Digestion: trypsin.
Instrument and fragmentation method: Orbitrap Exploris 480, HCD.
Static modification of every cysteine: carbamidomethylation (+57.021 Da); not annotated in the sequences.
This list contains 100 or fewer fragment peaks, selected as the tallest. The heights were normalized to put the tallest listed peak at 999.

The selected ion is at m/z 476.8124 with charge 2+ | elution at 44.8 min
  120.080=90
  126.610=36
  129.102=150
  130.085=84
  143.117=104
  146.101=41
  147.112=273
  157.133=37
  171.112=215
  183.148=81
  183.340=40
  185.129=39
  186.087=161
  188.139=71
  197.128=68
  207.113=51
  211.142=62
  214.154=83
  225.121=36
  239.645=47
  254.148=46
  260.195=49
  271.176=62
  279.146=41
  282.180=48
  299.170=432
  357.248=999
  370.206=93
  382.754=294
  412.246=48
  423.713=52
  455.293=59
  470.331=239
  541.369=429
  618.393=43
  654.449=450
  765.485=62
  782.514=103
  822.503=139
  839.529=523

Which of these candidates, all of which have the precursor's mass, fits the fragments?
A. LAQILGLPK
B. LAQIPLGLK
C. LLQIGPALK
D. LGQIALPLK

LGQIALPLK, choice D.

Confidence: firm
Peak assignments: {"147.112": "y1 +K", "260.195": "y2 +L", "357.248": "y3 +P", "470.331": "y4 +L", "541.369": "y5 +A", "654.449": "y6 +I", "782.514": "y7 +Q", "839.529": "y8 +G", "171.112": "b2 +LG", "299.170": "b3 +Q", "129.102": "y1-H2O", "130.085": "y1-NH3", "765.485": "y7-NH3", "822.503": "y8-NH3", "143.117": "a2", "271.176": "a3", "157.133": "int IA-CO", "183.148": "int LP-CO", "185.129": "int IA", "186.087": "int GQ", "211.142": "int LP", "282.180": "int ALP", "370.206": "int GQIA"}